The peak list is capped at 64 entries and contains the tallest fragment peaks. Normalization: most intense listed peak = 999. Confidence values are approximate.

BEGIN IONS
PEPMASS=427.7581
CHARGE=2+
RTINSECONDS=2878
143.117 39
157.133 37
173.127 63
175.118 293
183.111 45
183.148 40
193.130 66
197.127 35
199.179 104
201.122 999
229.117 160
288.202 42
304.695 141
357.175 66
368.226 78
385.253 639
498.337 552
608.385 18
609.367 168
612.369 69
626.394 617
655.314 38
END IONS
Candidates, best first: {"DLQLPLR": "98%"}
Mods: none | Chemical formula: C38H67N11O11 | Intensity explained: 84%
Interpreted peaks: 175.118 y1 | 201.122 a2 | 229.117 b2 | 288.202 y2 | 357.175 b3 | 368.226 y3-NH3 | 385.253 y3 | 498.337 y4 | 609.367 y5-NH3 | 626.394 y5

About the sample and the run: The proteins underwent trypsin digestion. Instrument used: Q Exactive HF.